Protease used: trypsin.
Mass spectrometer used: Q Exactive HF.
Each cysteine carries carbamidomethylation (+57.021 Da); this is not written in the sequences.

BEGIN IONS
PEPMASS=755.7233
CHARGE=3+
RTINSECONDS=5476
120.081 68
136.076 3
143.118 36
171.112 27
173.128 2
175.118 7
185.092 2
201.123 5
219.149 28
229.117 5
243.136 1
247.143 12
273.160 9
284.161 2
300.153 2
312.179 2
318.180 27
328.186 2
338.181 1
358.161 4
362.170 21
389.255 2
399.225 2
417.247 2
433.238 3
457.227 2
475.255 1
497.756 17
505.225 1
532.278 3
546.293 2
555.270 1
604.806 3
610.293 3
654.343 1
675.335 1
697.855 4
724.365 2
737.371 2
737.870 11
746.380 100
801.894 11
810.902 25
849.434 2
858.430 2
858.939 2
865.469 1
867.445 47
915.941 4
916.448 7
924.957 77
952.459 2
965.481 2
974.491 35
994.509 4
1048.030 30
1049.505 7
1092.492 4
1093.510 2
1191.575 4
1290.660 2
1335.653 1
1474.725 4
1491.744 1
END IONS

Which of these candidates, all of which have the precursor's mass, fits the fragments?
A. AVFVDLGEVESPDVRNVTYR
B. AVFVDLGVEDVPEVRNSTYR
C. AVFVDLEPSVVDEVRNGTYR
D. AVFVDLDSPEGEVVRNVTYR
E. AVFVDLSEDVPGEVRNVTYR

Best fit: C
A count of matched b and y ions gives 12 for A, 12 for B, 22 for C, 11 for D and 11 for E.

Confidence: 99%
Identified fragments:
120.081: immonium F
136.076: immonium Y
143.118: a2
171.112: b2
175.118: y1
185.092: int. PS
201.123: int. DL-CO
219.149: int. VF-CO
229.117: int. DL
243.136: int. LE
247.143: int. VF
284.161: int. PSV
318.180: b3
328.186: int. VDL
338.181: y2
358.161: int. DLE
362.170: int. FVD
389.255: a4
417.247: b4
433.238: y7 2+
457.227: int. VDLE
475.255: int. FVDL
497.756: y8 2+
532.278: b5
555.270: y9 2+
604.806: y10 2+
610.293: y5
654.343: y11 2+
697.855: y12 2+
737.371: y13-H2O 2+
737.870: y13-NH3 2+
746.380: y13 2+
801.894: y14-H2O 2+
810.902: y14 2+
858.430: y15-H2O 2+
858.939: y15-NH3 2+
865.469: y7
867.445: y15 2+
915.941: y16-H2O 2+
916.448: y16-NH3 2+
924.957: y16 2+
965.481: y17-H2O 2+
974.491: y17 2+
994.509: y8
1048.030: y18 2+
1092.492: y9-NH3
1191.575: y10-NH3
1290.660: y11-NH3
1474.725: y13-NH3
1491.744: y13